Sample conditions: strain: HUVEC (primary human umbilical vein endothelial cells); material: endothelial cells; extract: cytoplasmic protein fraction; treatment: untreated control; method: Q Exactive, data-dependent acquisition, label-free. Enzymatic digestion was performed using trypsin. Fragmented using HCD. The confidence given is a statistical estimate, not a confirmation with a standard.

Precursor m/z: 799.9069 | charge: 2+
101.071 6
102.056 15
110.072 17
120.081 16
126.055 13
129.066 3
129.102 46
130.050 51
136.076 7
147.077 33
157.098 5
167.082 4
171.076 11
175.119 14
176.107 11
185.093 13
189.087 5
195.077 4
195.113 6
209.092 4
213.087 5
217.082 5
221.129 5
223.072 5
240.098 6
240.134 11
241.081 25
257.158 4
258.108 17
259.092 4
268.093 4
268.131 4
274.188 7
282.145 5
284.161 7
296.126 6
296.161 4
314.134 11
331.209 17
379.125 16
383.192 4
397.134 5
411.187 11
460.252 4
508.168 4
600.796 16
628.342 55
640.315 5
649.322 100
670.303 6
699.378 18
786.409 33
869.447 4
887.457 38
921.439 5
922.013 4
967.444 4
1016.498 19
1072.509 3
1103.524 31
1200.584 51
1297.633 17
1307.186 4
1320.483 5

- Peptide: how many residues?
  Its length is 16 residues.

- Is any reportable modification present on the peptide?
  Nope.

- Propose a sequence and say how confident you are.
  STLPPSETSAPAEGVR (99%)

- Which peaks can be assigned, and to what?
  102.056	immonium E
129.102	int. GV-CO
157.098	int. GV
167.082	int. PS-H2O
171.076	b2-H2O
175.119	y1
185.093	int. PS
189.087	b2
195.113	int. PP
217.082	int. SE
240.098	int. AEG-H2O
240.134	int. APA
257.158	y2-NH3
258.108	int. AEG
274.188	y2
282.145	int. PPS
284.161	b3-H2O
296.126	int. PSE-H2O
314.134	int. PSE
331.209	y3
411.187	int. PPSE
460.252	y4
600.796	y12++
628.342	y6
640.315	y13-H2O++
649.322	y13++
699.378	y7
786.409	y8
869.447	y9-H2O
887.457	y9
1016.498	y10
1103.524	y11
1200.584	y12
1297.633	y13

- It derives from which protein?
  Multimerin-1 (MMRN1, Q13201), residues 81 to 96.

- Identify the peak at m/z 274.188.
  m/z 274.188 is assigned as y2, that is, the last 2 residues (VR), charge 1+.